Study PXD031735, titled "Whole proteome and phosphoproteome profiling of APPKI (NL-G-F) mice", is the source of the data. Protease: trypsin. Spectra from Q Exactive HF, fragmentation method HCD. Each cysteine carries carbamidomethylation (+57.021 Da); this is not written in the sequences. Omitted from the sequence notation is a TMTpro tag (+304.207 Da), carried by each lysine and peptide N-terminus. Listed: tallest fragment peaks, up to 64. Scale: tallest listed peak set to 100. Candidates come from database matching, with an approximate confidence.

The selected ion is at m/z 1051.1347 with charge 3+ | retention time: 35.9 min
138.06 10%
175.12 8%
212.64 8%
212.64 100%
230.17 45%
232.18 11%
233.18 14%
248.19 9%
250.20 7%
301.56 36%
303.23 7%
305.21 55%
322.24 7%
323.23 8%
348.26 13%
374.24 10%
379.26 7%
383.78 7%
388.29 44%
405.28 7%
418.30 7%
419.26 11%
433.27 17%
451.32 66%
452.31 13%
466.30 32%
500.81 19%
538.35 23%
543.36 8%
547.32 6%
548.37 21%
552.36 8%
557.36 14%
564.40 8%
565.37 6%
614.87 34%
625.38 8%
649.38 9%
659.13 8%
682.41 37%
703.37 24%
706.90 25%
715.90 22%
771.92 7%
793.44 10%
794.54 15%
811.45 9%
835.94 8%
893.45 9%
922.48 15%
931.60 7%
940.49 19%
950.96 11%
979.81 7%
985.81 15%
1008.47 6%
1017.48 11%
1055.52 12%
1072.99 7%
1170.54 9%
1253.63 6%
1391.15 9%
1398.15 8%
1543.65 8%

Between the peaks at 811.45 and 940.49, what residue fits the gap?
The gap amounts to 129.04; the matching residue is glutamate (E) at residue mass 129.04.

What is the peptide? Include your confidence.
1) GKHS(ph)LDS(ph)DEEDDDEEGSSK 0.99

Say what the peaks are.
305.21 -> tag ion | 451.32 -> y1 | 466.30 -> b3^2 | 500.81 -> b4-H3PO4^2 | 538.35 -> y2 | 557.36 -> b5-H3PO4^2 | 614.87 -> b6-H3PO4^2 | 625.38 -> y3 | 682.41 -> y4 | 793.44 -> y5-H2O | 794.54 -> b2 | 811.45 -> y5 | 922.48 -> y6-H2O | 931.60 -> b3 | 940.49 -> y6 | 1055.52 -> y7 | 1170.54 -> y8 | 1543.65 -> y11

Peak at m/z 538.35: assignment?
What appears at m/z 538.35 is y2, namely the last 2 residues (SK), charge 1+.

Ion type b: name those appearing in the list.
b2 and b3.